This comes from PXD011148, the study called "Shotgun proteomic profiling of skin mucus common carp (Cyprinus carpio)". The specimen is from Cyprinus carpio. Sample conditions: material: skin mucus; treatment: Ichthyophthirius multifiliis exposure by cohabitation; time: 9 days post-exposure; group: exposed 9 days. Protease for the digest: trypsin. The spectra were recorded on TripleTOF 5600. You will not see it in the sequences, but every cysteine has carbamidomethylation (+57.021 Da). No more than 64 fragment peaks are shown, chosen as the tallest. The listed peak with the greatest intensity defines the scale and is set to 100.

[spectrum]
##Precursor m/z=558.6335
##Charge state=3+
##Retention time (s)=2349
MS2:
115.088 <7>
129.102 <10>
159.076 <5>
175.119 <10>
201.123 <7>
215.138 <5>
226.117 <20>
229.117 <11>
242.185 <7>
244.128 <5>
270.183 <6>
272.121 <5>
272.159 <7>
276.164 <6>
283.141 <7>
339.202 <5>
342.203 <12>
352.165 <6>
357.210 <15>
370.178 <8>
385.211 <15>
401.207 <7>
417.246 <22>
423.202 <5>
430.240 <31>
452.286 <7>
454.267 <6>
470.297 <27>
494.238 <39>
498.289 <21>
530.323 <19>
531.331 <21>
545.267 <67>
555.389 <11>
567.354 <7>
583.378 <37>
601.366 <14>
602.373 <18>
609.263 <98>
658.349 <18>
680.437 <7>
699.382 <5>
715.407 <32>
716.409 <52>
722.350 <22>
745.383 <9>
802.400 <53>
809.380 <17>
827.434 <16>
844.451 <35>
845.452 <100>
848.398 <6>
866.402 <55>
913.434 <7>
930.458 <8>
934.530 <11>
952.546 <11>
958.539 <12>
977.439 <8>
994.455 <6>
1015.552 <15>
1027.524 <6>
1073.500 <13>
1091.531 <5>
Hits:
* IKDLLPQGSIDAM[+15.9949]TR | 0.99
Modifications: oxidation on M13 | Precursor mass error: -1.9 ppm | Share of listed intensity explained: 54% | Cleavages seen: 13 of 14 | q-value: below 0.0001 | Neutral mass: 1672.879 Da | Residues the ladder does not order: I1-K2
Ion assignments: {"175.12": "y1+", "276.16": "y2+", "423.20": "y3+", "494.24": "y4+", "609.26": "y5+", "722.35": "y6+", "809.38": "y7+", "866.40": "y8+", "994.46": "y9+", "1091.53": "y10+", "242.19": "b2+", "357.21": "b3+", "470.30": "b4+", "583.38": "b5+", "680.44": "b6+", "952.55": "b9+", "430.24": "y4-CH4SO+", "545.27": "y5-CH4SO+", "658.35": "y6-CH4SO+", "745.38": "y7-CH4SO+", "802.40": "y8-CH4SO+", "848.40": "y8-H2O+", "930.46": "y9-CH4SO+", "977.44": "y9-NH3+", "1073.50": "y10-H2O+", "339.20": "b3-H2O+", "452.29": "b4-H2O+", "934.53": "b9-H2O+", "555.39": "a5+", "283.14": "PQG internal", "342.20": "DLL internal"}